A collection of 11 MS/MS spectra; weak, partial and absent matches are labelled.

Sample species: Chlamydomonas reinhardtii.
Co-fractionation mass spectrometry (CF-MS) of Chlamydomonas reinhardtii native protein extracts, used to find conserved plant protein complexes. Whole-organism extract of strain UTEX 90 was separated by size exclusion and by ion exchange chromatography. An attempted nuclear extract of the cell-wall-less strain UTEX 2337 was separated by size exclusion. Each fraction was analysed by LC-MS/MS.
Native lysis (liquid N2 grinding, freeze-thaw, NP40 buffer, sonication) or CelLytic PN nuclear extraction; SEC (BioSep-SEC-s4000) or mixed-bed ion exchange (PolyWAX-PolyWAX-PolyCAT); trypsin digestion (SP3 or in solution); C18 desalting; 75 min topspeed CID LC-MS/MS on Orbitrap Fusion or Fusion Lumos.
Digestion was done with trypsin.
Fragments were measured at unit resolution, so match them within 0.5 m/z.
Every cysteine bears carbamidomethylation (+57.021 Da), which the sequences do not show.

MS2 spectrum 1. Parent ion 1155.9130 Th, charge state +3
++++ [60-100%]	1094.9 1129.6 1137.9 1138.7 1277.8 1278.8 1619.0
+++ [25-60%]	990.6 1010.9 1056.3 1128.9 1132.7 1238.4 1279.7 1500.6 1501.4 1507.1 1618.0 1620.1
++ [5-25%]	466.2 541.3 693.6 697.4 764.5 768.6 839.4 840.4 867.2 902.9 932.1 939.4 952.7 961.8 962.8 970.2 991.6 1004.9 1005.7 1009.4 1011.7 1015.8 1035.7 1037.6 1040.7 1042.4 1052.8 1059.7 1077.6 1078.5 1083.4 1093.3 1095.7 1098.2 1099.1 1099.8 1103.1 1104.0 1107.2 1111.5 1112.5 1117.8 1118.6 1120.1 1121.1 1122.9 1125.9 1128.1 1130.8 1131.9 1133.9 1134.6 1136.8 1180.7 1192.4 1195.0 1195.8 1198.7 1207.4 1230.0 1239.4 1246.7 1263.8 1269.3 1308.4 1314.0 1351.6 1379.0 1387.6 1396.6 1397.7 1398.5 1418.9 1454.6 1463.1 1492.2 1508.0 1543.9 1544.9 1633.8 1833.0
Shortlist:
#1 ELGDVSYLLSPQ(deam)DLMAVEQVPDLIAAGVSCFK | fair, 80%
#2 ELGDVSYLLSPQDLMAVEQ(deam)VPDLIAAGVSCFK | speculative, 5%
Species: Chlamydomonas reinhardtii
Fragment ions, taking the likeliest candidate: 1137.9 = y21-H2O++, 1277.8 = y12, 1278.8 = y12 isotope, 1094.9 = b20++, 1238.4 = y23++, 990.6 = b9, 1507.1 = b29++, 839.4 = y8, 991.6 = b9 isotope, 541.3 = y4, 952.7 = y9, 764.5 = b7, 867.2 = y16++, 902.9 = y17++, 697.4 = y6, 1059.7 = b10-H2O, 1077.6 = b10, 1633.8 = y15, 840.4 = y8 isotope, 1418.9 = b13, 1192.4 = b22-H2O++, 1180.7 = y11, 768.6 = y7, 1833.0 = b17

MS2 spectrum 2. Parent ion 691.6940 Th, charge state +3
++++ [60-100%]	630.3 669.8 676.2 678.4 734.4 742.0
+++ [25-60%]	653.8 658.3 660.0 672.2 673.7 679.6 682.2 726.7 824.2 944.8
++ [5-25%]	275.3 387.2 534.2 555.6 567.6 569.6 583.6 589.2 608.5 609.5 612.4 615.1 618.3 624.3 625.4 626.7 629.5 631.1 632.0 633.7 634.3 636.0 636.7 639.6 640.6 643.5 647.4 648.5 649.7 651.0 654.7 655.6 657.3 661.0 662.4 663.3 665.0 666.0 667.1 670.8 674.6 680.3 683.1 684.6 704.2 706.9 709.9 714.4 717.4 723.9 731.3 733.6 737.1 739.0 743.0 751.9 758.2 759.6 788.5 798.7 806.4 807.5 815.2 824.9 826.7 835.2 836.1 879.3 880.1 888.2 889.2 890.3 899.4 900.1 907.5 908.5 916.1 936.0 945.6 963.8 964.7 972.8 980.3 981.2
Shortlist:
#1 LALQYHPDKVTGTEDEKK with an M+1 precursor | firm, 99%
Formula: C91H146N24O31
Cleavages seen: 12 of 17
Species: Chlamydomonas reinhardtii
Fragment ions: 673.7 = y12++, 944.8 = y16++, 824.2 = y14++, 963.8 = b17++, 888.2 = y15++, 806.4 = y7, 731.3 = y6-H2O, 899.4 = b16++, 835.2 = b15++, 907.5 = y8, 583.6 = b10++, 387.2 = y3-NH3, 980.3 = y17++, 807.5 = y7 isotope, 589.2 = b5, 662.4 = b12++, 908.5 = y8 isotope, 788.5 = y7-H2O, 275.3 = y2

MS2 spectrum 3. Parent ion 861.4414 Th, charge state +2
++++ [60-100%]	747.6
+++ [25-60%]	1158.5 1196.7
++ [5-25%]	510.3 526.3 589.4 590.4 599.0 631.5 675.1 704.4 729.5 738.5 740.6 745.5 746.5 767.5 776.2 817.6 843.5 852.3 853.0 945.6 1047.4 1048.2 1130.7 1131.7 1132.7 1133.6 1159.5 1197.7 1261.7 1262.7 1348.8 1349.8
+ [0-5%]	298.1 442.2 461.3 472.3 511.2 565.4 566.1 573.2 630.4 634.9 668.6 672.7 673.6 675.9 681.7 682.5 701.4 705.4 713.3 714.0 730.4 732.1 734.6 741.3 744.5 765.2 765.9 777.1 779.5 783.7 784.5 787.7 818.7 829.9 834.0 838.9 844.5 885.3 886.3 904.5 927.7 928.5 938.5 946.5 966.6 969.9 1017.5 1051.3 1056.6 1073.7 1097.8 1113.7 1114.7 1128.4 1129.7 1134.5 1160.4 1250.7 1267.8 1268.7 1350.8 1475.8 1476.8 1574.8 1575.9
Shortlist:
#1 GIAMSMGQQLDKNTVK with an M+1 precursor | firm, 99%
Formula: C71H125N21O24S2
Cleavages seen: 13 of 15
Species: Chlamydomonas reinhardtii
Fragment ions: 776.2 = y14++, 589.4 = y5, 1130.7 = y10, 852.3 = precursor-H2O++, 1132.7 = b11, 740.6 = y13++, 1131.7 = y10 isotope, 675.1 = y12++, 945.6 = y8, 729.5 = b14-H2O++, 1261.7 = y11, 1348.8 = y12, 1349.8 = y12 isotope, 590.4 = y5 isotope, 1133.6 = b11 isotope, 704.4 = y6, 1262.7 = y11 isotope, 817.6 = y7, 1574.8 = b15, 461.3 = y4, 630.4 = b7-H2O, 1575.9 = b15 isotope, 705.4 = y6 isotope, 818.7 = y7 isotope, 928.5 = y8-NH3, 442.2 = b5-H2O, 946.5 = y8 isotope, 1073.7 = y9, 573.2 = b6-H2O, 1113.7 = y10-NH3, 1475.8 = b14, 1017.5 = b10, 904.5 = b9, 1056.6 = y9-NH3

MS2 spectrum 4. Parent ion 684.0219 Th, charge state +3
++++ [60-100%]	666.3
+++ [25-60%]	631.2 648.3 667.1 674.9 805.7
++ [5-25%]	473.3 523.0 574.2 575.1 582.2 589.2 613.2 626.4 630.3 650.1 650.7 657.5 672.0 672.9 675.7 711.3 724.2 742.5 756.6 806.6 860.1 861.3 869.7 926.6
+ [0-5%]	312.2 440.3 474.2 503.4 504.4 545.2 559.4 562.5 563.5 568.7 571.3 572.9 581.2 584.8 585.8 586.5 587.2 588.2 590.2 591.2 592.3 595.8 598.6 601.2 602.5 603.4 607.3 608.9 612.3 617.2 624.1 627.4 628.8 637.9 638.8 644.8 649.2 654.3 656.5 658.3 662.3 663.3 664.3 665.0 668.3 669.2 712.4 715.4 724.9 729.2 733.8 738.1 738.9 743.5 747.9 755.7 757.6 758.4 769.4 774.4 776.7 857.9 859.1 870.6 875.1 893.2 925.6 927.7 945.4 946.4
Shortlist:
#1 TPLQYATTEVSFHAASLGR with an M+1 precursor | firm, 98%
Formula: C91H141N25O29
Cleavages seen: 5 of 18
Species: Chlamydomonas reinhardtii
Fragment ions: 805.7 = y15++, 724.2 = y14++, 574.2 = y6 or y16-H2O+++, 869.7 = y16++, 650.1 = y18+++, 711.3 = y7, 712.4 = y7 isotope, 440.3 = b4, 312.2 = b3

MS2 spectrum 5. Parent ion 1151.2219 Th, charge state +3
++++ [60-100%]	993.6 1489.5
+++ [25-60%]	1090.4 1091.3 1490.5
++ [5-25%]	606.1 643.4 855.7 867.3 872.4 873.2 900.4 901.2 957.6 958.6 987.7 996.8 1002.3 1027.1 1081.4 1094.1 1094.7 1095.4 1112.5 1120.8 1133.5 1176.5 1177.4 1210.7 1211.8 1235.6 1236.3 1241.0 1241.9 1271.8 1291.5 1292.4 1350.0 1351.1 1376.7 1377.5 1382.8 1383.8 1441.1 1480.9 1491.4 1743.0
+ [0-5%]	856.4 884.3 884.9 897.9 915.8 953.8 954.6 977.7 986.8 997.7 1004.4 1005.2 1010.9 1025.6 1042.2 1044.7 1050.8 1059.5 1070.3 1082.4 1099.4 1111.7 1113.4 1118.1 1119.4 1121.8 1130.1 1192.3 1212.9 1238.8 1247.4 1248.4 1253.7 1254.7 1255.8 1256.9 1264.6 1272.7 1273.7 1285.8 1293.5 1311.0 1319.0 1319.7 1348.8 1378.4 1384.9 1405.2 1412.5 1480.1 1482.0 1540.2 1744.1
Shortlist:
#1 WDATPGAGLTEATPGAN(deam)RWDATPGVGAADATPAAGR with an M+1 precursor | good, 90%
Formula: C148H224N44O52
Cleavages seen: 12 of 35
Species: Chlamydomonas reinhardtii
Fragment ions: 1489.5 = y32++, 993.6 = y32+++, 1090.4 = y23++, 1376.7 = y29++, 1027.1 = y33+++, 1291.5 = y27++, 1210.7 = y14, 900.4 = y10, 1382.8 = y16, 643.4 = y7, 957.6 = y11, 1383.8 = y16 isotope, 1042.2 = y22++, 1099.4 = b11

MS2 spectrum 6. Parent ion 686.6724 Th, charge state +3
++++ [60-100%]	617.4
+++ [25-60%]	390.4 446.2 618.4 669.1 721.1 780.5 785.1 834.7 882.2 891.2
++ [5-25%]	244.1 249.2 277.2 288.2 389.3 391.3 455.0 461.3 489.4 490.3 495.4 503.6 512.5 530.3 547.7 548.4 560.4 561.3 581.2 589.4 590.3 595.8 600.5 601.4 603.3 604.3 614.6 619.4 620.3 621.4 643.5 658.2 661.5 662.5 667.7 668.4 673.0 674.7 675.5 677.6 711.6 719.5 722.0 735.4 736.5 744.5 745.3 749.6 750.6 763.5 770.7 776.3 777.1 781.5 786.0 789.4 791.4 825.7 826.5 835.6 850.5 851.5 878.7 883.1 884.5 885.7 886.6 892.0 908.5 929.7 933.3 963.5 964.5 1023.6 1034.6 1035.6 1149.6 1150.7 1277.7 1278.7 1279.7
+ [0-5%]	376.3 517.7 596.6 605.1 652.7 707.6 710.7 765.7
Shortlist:
#1 LYLVMDDLADQYGNGTLR with an M+1 precursor | firm, 99%
Formula: C90H141N23O30S
Cleavages seen: 15 of 17
Species: Chlamydomonas reinhardtii
Fragment ions: 617.4 = y6, 780.5 = y7, 891.2 = y16++, 721.1 = b12++, 785.1 = y14++, 618.4 = y6 isotope, 834.7 = y15++, 390.4 = b3, 446.2 = y4, 1277.7 = b11, 489.4 = b4, 1278.7 = b11 isotope, 620.3 = b5, 781.5 = y7 isotope, 1034.6 = b9, 963.5 = b8, 277.2 = b2, 512.5 = y9++, 560.4 = y5, 249.2 = a2, 735.4 = b6, 1035.6 = b9 isotope, 719.5 = y13++, 964.5 = b8 isotope, 604.3 = y11++, 749.6 = b13++, 850.5 = b7, 1023.6 = y9, 621.4 = b5 isotope, 490.3 = b4 isotope, 389.3 = y3, 1149.6 = b10, 391.3 = b3 isotope, 908.5 = y8, 288.2 = y2, 1150.7 = b10 isotope

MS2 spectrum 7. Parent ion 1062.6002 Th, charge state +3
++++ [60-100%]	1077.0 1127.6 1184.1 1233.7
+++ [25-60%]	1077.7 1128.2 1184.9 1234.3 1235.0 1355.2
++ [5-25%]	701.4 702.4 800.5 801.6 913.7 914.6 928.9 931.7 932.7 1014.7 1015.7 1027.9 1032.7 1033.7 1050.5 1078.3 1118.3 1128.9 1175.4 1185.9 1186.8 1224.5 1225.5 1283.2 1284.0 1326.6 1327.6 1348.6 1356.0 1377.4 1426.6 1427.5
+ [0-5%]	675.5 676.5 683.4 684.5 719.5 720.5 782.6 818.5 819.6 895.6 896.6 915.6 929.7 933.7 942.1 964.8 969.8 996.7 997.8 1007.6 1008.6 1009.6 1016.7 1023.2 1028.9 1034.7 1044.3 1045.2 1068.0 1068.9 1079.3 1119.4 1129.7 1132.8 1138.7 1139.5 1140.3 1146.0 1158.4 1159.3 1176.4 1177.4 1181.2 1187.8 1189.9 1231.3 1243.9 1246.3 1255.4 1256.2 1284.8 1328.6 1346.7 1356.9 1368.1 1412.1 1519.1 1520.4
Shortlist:
#1 GGTFLGSVVLTPGAAGPATASGKPFN(deam)LALALLSK with an M+1 precursor | good, 85%
#2 GGTFLGSVVLTPGAAGPATASGKPFNLALALLSK with an M+2 precursor | speculative, 5%
Formula: C146H238N36O43
Cleavages seen: 7 of 33
Species: Chlamydomonas reinhardtii
Fragment ions, taking the likeliest candidate: 1233.7 = y26++, 1077.0 = y23++, 1127.6 = y24++, 1184.1 = y25++, 1355.2 = y29++, 1014.7 = b11-H2O, 1283.2 = y27++, 1032.7 = b11, 1015.7 = b11-H2O isotope, 1033.7 = b11 isotope, 701.4 = b8-H2O, 1326.6 = y28++, 800.5 = b9-H2O, 931.7 = b10, 801.6 = b9-H2O isotope, 702.4 = b8-H2O isotope, 818.5 = b9, 719.5 = b8, 819.6 = b9 isotope, 720.5 = b8 isotope

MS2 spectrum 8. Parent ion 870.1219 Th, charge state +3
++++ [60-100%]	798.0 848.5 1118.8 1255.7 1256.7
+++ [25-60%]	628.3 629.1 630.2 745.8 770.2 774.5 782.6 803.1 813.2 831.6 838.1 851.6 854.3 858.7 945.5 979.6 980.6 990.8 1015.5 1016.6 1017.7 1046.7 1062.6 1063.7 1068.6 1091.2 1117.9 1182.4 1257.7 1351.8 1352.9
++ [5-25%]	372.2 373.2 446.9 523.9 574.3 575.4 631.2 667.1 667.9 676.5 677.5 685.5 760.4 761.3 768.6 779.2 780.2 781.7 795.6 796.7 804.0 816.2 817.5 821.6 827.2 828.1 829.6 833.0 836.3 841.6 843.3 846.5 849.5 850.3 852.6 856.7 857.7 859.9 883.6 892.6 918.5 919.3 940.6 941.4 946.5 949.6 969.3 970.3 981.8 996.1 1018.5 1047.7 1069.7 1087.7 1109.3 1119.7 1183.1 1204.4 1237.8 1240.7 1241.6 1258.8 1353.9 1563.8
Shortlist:
#1 AEATPAKAEAKPSVPAAAAGGADSDKPK with an M+2 precursor | firm, 99%
Formula: C111H184N32O40
Cleavages seen: 12 of 27
Species: Chlamydomonas reinhardtii
Fragment ions: 1255.7 = y14, 803.1 = y26+++, 770.2 = y17++, 1117.9 = y24++ or b25++, 1016.6 = y11, 745.8 = y24+++ or b25+++, 628.3 = y14++, 1351.8 = b14, 1182.4 = b26++, 831.6 = b18++, 1352.9 = b14 isotope, 945.5 = y10, 1068.6 = b11, 574.3 = y5, 676.5 = b14++, 817.5 = y8, 946.5 = y10 isotope, 760.4 = y7, 372.2 = y3, 940.6 = b10, 1087.7 = y12

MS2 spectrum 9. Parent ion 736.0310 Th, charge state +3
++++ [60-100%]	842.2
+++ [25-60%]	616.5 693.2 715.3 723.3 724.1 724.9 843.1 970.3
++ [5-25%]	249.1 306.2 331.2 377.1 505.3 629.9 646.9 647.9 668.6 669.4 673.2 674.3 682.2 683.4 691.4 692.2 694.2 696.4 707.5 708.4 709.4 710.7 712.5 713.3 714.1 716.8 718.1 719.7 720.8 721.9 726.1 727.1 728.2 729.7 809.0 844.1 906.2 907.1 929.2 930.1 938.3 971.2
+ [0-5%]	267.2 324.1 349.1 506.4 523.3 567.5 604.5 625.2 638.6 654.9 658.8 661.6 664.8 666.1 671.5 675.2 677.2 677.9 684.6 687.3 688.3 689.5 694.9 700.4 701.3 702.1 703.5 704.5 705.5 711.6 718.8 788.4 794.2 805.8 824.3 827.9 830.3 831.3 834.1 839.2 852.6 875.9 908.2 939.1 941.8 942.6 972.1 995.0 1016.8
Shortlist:
#1 EHGAKPGSGGPASAQN(deam)EAIDRR | tentative, 60%
#2 EHGAKPGSGGPASAQNEAIDRR with an M+1 precursor | speculative, 20%
#3 EHGAKPGSGGPASAQ(deam)NEAIDRR | speculative, 10%
Fragment ions, taking the likeliest candidate: 842.2 = y17++, 724.1 = b16++, 693.2 = y21+++ or y13++, 715.3 = b16-H2O++, 970.3 = y20++, 616.5 = y11++, 938.3 = b20++, 721.9 = y14++, 331.2 = y2, 377.1 = b4-H2O, 267.2 = b2, 523.3 = b5, 324.1 = b3

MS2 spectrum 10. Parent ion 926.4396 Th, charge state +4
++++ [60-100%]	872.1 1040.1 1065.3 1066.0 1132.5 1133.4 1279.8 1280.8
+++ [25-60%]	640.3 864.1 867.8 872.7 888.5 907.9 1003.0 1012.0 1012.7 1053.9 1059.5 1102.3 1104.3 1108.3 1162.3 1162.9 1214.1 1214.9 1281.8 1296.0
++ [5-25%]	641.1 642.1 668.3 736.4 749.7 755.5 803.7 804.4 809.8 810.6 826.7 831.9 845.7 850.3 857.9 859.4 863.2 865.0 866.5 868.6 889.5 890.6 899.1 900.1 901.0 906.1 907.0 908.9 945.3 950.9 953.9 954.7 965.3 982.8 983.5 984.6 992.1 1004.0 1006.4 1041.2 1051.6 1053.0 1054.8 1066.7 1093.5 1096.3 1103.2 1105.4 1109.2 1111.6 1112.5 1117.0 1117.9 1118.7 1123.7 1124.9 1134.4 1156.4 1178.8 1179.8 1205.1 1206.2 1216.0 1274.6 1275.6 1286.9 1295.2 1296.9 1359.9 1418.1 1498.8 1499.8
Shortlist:
#1 SEYQCSIDGAYYGTTFPHLLLMTYPMYRPPK with an M+3 precursor | firm, 99%
Formula: C170H247N39O48S3
Cleavages seen: 9 of 30
Species: Chlamydomonas reinhardtii
Fragment ions: 1065.3 = y27+++, 1132.5 = y19++, 1214.1 = y20++, 888.5 = y7, 983.5 = b8, 889.5 = y7 isotope, 1096.3 = b19++, 1274.6 = b11 or b22++, 1111.6 = b10, 668.3 = b5, 1093.5 = b10-H2O, 1051.6 = y8, 984.6 = b8 isotope, 1112.5 = b10 isotope, 1295.2 = y21++, 965.3 = b8-H2O

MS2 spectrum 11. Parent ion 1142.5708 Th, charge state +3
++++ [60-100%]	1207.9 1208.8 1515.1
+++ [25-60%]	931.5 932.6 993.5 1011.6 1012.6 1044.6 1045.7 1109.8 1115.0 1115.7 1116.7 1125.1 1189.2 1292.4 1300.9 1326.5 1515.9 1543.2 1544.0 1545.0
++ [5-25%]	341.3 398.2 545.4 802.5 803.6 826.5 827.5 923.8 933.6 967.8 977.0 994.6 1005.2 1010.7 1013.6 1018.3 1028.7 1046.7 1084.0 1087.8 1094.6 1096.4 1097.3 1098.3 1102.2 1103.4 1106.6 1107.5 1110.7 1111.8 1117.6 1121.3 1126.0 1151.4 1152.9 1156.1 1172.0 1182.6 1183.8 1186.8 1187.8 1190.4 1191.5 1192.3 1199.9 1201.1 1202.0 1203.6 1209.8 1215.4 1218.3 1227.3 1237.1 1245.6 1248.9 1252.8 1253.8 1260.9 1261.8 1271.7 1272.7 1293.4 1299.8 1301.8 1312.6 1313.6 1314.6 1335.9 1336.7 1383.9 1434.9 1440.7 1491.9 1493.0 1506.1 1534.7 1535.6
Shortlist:
#1 LAALAEEQGGAPVQGVEFNDELAALEEQFGPPK with an M+1 precursor | tentative, 50%
#2 LAALAEEQGGAPVQGVEFN(deam)DELAALEEQFGPPK | speculative, 35%
#3 LAALAEEQ(deam)GGAPVQGVEFNDELAALEEQFGPPK | speculative, 10%
Species: Chlamydomonas reinhardtii
Fragment ions, taking the likeliest candidate: 1207.9 = y22++, 1011.6 = b11, 1115.7 = y10, 1544.0 = y14, 931.5 = y8, 993.5 = b11-H2O, 1045.7 = y19++, 932.6 = y8 isotope, 1109.8 = y20++, 1543.2 = b30++, 1044.6 = y9, 1545.0 = y14 isotope, 1186.8 = y11, 1187.8 = y11 isotope, 994.6 = b11-H2O isotope, 1491.9 = b16, 1191.5 = b24++, 341.3 = y3, 1493.0 = b16 isotope, 802.5 = y7, 1299.8 = y12, 1335.9 = b14, 1336.7 = b14 isotope, 545.4 = y5, 1440.7 = b28++, 826.5 = b8, 1312.6 = b26++, 967.8 = y17++, 398.2 = y4, 1271.7 = y24++